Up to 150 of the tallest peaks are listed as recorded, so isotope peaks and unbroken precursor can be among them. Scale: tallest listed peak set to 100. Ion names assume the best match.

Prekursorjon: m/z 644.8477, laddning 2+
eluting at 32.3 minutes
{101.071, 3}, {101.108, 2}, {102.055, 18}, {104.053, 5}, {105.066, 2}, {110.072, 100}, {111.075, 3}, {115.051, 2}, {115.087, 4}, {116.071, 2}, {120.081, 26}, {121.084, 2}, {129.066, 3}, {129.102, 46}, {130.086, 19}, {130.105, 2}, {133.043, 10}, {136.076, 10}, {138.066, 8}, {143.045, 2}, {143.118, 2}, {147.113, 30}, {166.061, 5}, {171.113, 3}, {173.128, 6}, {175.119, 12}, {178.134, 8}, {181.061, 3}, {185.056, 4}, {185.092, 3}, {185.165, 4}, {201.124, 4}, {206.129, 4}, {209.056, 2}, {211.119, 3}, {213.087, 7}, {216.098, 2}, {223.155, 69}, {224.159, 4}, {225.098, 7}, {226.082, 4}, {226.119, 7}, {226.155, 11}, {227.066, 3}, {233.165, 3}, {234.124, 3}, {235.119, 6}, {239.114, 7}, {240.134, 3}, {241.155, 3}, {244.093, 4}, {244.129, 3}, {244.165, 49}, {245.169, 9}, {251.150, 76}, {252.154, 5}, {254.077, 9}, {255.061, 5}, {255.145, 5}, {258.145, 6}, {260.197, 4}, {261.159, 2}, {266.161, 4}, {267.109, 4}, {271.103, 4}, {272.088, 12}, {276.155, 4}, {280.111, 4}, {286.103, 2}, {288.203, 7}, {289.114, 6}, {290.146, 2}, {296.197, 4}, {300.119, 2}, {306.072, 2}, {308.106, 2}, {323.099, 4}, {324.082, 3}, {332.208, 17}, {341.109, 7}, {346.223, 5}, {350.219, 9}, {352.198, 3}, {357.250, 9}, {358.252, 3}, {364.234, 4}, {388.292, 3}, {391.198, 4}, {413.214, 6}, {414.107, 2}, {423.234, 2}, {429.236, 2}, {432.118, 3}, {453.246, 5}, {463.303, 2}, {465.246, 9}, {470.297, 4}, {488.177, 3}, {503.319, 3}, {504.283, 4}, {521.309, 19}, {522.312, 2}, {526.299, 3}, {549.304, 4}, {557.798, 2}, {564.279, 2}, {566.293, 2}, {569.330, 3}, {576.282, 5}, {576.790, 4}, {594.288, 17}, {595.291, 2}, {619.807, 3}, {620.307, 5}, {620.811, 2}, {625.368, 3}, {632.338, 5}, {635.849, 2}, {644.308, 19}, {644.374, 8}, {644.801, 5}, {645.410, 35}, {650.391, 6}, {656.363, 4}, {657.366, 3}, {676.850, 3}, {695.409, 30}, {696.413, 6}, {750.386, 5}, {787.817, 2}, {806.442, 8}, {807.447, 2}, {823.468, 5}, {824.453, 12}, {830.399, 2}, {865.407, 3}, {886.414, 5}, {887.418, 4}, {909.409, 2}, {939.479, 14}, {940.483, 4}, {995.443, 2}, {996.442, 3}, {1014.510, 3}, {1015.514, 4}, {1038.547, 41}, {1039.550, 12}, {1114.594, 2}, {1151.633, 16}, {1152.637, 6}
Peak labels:
* 147.113 = y1 +K
* 260.197 = y2 +I
* 470.297 = y4 +N(-nh3)L
* 695.409 = y6 +PQ
* 824.453 = y7 +E
* 939.479 = y8 +D
* 1038.547 = y9 +V
* 1151.633 = y10 +L
* 251.150 = b2 +HL
* 350.219 = b3 +V
* 465.246 = b4 +D
* 594.288 = b5 +E
* 129.102 = y1-H2O
* 130.086 = y1-NH3
* 806.442 = y7-H2O
* 332.208 = b3-H2O
* 576.282 = b5-H2O
* 223.155 = a2
* 566.293 = a5
* 635.849 = parent-H2O++
* 226.082 = internal QN(-nh3)
* 226.119 = internal PQ
* 549.304 = internal PQN(-nh3)LI
* 101.071 = Imm-Q
* 101.108 = Imm-K
* 102.055 = Imm-E
* 110.072 = Imm-H
* 111.075 = Imm-H M+1
* 130.105 = y1-H2O M+1
* 224.159 = a2 M+1
* 252.154 = b2 M+1
* 595.291 = b5 M+1
* 696.413 = y6 M+1
* 807.447 = y7-H2O M+1
* 940.483 = y8 M+1
* 1039.550 = y9 M+1
* 1152.637 = y10 M+1
Putative IDs:
  HLVDEPQN(-nh3)LIK (0.65)
  HLVDEPQ(-nh3)NLIK (0.05)
  none of these (0.30)
The doubt is over which residue is modified.
Observed mass: 1287.681 Da

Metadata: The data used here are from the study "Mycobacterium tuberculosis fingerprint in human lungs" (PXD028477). Species in the dataset: Homo sapiens and Mycobacterium tuberculosis H37Rv. Sample details: material: exhaled breath condensate; extract: total protein, trypsin digest. enzyme=trypsin. The data come from Q Exactive HF-X.